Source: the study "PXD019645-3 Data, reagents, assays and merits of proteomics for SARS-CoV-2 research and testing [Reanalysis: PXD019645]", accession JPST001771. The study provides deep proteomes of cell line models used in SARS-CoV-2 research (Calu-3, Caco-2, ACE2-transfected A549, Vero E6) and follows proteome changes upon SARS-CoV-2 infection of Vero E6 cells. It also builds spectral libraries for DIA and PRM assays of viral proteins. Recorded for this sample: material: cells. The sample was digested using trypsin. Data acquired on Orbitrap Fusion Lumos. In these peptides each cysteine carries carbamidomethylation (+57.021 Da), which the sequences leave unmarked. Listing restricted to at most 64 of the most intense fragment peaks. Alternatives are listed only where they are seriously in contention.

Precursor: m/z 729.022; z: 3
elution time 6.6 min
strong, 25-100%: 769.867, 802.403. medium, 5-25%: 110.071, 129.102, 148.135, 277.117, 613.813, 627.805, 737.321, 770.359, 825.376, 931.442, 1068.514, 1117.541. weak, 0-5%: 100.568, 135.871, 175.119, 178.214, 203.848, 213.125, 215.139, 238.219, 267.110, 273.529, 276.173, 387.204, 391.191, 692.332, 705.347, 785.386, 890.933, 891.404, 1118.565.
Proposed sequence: KFEIEPQSSAHEPGGSLSER
Confidence in the match: good, 90%
Modifications: none | Formula: C93H145N27O34 | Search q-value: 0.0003 | Precursor neutral mass: 2184.044 Da
Peak identities:
175.119: y1
391.191: y3
705.347: y7
802.403: y8
931.442: y9
1068.514: y10
769.867: y15(2+)
890.933: y17(2+)
276.173: b2
1117.541: b10
627.805: b11(2+)
692.332: b12(2+)
785.386: y8-NH3
825.376: y16-H2O(2+)
387.204: b3-H2O
267.110: int. HE
277.117: int. FE
110.071: imm. H